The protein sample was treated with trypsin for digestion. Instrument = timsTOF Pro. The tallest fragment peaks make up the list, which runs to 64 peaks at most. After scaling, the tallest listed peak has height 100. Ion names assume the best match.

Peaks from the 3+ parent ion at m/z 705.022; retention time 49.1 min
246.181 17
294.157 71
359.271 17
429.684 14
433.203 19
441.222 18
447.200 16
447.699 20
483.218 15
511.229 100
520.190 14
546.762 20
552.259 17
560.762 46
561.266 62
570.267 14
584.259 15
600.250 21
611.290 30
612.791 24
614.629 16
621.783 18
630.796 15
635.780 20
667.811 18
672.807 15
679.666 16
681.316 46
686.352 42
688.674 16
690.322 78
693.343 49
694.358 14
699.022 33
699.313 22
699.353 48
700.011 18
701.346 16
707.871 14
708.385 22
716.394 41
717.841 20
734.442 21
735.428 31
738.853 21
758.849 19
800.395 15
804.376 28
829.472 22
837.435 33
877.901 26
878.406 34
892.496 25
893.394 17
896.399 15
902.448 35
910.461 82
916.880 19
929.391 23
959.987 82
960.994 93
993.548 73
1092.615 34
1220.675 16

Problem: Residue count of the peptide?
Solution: 18 residues in total.

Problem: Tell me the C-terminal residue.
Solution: Lysine [K].

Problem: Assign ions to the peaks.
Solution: 246.181 y2 +VK | 359.271 y3 +I | 892.496 y8 | 993.548 y9 +T | 1092.615 y10 +V | 1220.675 y11 +Q | 707.871 y12(2+) +H[Carbamidomethyl] | 910.461 y15(2+) +FEE | 959.987 y16(2+) +V | 294.157 b3 +GHV | 441.222 b4 +F | 570.267 b5 +E | 699.313 b6 +E | 893.394 b7 +H[Carbamidomethyl] | 447.200 b7(2+) | 511.229 b8(2+) +Q | 560.762 b9(2+) +V | 611.290 b10(2+) +T | 690.322 b12(2+) +GT | 738.853 b13(2+) +P | 804.376 b14(2+) +M | 877.901 b15(2+) +F | 552.259 b5-H2O | 630.796 b11-H2O(2+) | 681.316 b12-H2O(2+) | 699.022 precursor-H2O(3+) | 699.353 precursor-NH3(3+) | 561.266 b9(2+) iso1 | 878.406 b15(2+) iso1

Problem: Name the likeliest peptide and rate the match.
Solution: GHVFEEH[Carbamidomethyl]QVTGTPMFIVK
Probability: 0.90

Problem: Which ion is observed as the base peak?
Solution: The peak at m/z 511.229 comes from b8(2+), that is, the first 8 residues (GHVFEEHQ), charge 2+.

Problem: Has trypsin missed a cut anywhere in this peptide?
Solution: No.